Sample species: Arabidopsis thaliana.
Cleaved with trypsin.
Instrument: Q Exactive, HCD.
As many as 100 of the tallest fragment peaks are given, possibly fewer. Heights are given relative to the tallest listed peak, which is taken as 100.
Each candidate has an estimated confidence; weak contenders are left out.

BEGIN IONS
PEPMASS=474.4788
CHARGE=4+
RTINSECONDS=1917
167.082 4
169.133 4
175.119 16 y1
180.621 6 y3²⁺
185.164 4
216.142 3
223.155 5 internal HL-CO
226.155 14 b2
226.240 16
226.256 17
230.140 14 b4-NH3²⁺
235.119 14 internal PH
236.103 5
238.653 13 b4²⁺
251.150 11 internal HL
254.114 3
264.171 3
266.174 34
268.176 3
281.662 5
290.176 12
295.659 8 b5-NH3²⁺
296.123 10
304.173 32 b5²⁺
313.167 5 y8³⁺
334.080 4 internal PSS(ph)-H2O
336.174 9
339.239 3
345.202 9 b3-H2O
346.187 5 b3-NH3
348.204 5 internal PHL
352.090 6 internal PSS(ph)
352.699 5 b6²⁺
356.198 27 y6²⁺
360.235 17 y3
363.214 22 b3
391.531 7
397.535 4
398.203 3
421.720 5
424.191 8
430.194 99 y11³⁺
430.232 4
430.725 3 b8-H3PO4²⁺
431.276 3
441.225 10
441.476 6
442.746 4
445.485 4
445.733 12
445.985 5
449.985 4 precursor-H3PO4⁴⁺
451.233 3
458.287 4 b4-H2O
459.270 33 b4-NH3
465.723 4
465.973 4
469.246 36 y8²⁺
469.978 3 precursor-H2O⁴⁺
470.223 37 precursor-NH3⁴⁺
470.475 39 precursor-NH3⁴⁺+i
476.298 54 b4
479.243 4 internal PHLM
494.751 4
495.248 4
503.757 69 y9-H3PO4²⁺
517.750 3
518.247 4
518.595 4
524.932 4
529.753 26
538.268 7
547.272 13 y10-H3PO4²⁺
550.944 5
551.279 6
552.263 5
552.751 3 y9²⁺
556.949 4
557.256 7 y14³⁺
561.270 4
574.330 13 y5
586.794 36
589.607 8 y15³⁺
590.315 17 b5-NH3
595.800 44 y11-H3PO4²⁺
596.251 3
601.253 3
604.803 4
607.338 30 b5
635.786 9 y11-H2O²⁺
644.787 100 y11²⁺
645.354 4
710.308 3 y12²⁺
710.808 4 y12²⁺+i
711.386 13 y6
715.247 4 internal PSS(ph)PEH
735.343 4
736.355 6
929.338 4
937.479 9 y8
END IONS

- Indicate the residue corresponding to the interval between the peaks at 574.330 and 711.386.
  The gap equals 137.056 and corresponds to histidine (H), which has a residue mass of 137.059.

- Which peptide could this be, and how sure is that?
  KPHLMPSS(ph)PEHVDGKR
Match confidence: 0.98

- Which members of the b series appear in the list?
  b2, b3, b4, b5 and b6.